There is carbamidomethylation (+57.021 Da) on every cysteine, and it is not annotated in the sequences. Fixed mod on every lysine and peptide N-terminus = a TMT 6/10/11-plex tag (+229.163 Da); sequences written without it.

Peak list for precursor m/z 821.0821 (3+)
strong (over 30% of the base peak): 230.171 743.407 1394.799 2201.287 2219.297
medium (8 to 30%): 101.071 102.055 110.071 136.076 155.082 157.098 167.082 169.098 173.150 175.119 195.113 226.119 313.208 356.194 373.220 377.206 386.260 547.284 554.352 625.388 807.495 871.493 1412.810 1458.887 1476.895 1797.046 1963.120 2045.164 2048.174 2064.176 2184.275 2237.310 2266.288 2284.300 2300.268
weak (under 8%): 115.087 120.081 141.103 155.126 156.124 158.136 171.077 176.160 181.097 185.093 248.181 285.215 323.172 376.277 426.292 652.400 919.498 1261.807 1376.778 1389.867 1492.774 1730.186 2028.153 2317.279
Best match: M(+15.99)LQALS(+79.97)PKQS(+79.97)PVSSPTR (confidence 0.90)
Mods: oxidation on M1, phosphorylation on S6 and phosphorylation on S10
Formula: C94[13C]8H177N25[15N]2O36P2S
Matched intensity: 30%
Cleavages seen: 6 of 16
Protein match: Choline-phosphate cytidylyltransferase B (PCYT1B, Q9Y5K3)
Species: Homo sapiens
Peaks accounted for: 230.171 (intact tag); 1394.799 (y11-H3PO4); 743.407 (y7); 175.119 (y1); 101.071 (Q immonium); 554.352 (b3-CH4SO); 356.194 (y3-NH3); 373.220 (y3); 547.284 (y5); 625.388 (b4-CH4SO); 871.493 (b6-H3PO4); 377.206 (b1); 1492.774 (y11); 426.292 (b2-CH4SO)

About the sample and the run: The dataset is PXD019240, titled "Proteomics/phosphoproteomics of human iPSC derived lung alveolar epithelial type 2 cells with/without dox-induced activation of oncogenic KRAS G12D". This one is from Homo sapiens. Sample conditions: strain: iPSC line with NKX2-1 GFP and SFTPC tdTomato reporters; material: iPSC-derived alveolar epithelial type 2 cells; genotype: doxycycline-inducible KRAS G12D in AAVS1; extract: phosphopeptide enrichment; tmt mix: doxycycline vs vehicle. The proteins had been digested by trypsin. The mass spectrometer used for acquisition was Q Exactive HF-X. Charge deconvolution was applied to those fragments whose charge was readable.